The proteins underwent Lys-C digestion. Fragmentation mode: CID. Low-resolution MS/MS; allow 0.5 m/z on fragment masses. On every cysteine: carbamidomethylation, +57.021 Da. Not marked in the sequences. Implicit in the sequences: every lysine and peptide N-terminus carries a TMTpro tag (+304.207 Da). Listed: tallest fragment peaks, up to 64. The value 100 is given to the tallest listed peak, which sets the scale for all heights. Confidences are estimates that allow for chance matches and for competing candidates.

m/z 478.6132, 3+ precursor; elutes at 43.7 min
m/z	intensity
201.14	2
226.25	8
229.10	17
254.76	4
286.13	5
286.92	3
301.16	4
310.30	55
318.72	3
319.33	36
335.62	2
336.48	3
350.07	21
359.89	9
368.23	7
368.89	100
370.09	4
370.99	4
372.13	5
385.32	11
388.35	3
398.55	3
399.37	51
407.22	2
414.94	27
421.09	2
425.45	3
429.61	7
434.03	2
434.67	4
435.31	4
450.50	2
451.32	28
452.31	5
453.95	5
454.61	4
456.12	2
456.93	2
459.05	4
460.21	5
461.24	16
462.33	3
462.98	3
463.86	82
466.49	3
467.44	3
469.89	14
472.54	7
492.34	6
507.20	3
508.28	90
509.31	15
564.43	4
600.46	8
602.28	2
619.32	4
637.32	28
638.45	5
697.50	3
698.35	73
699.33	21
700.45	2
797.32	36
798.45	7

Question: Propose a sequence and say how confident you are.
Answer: S[+79.9663]LIVEGK, probability 0.90; else S[+79.9663]ILVEGK, probability 0.10

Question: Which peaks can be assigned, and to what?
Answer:
y1	451.32
y1^2+	226.25
y2	508.28
y3	637.32
y3^2+	319.33
y4^2+	368.89
b3	698.35
b4	797.32
b4^2+	399.37
b5^2+	463.86
y3-H2O	619.32
y4-H2O^2+	359.89
b3-H3PO4	600.46
b5-H3PO4^2+	414.94
b4-H3PO4^2+ or b3^2+	350.07
y1 iso1	452.31
y2 iso1	509.31
y3 iso1	638.45
b3 iso1	699.33
b4 iso1	798.45

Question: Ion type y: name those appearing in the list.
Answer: y1, y2, y3 and y4.